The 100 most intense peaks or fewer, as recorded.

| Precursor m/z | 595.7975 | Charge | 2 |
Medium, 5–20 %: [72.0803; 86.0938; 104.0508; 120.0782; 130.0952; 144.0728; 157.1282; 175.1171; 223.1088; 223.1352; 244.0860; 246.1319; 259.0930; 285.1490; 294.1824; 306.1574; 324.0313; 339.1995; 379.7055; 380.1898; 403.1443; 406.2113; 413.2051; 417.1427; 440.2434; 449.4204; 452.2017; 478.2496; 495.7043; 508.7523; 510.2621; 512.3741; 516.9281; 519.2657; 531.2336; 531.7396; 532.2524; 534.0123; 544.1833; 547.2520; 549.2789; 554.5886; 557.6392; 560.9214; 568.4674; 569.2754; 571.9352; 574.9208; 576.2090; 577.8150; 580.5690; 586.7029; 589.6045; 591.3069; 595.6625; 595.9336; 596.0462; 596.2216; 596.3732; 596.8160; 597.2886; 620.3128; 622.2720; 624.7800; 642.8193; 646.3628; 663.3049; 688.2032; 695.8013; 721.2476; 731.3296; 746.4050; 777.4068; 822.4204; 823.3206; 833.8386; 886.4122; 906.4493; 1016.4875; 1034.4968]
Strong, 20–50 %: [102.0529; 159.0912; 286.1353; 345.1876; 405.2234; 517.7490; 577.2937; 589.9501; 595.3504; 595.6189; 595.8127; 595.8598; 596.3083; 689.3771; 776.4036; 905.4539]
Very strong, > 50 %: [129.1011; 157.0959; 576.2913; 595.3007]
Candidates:
1. GVEESLGNVMR 99%
Molecular formula: C48H83N15O18S | Calculated mass: 1189.5761 Da | Precursor mass error: +3.6 ppm | Intensity explained: 43% | Bonds covered: 9 of 10 | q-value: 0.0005 | Taxon: Haloferax mediterranei | Neutral mass: 1189.580 Da | Residues whose order the peaks leave open: G1-V2
Labelled peaks:
* 175.1171 = y1
* 306.1574 = y2
* 405.2234 = y3
* 519.2657 = y4
* 576.2913 = y5
* 689.3771 = y6
* 345.1876 = y6++
* 776.4036 = y7
* 905.4539 = y8
* 1034.4968 = y9
* 517.7490 = y9++
* 157.0959 = b2
* 286.1353 = b3
* 1016.4875 = b10
* 379.7055 = y7-H2O++
* 380.1898 = y7-NH3++
* 508.7523 = y9-H2O++
* 129.1011 = a2
* 259.0930 = int. EE
* 72.0803 = V immonium
* 86.0938 = L/I immonium
* 102.0529 = E immonium
* 104.0508 = M immonium
* 577.2937 = y5 iso1
* 777.4068 = y7 iso1
* 906.4493 = y8 iso1

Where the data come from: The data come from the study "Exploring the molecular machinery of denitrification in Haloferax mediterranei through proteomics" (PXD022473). Species: Haloferax mediterranei ATCC 33500. Experimental condition: strain: R-4 (ATCC 33500); material: membrane fraction (detergent micelles); genotype: wild type; treatment: anaerobic with 50 mM nitrate (denitrifying); time: 6 days anaerobic incubation; medium: 20% salt water with 0.5% yeast extract; extract: Triton X-100 solubilised membrane proteins; method: reversed-phase peptide LC, positive ESI QTOF, Auto MS/MS. Protein digestion was performed with trypsin. The method of fragmentation was CID.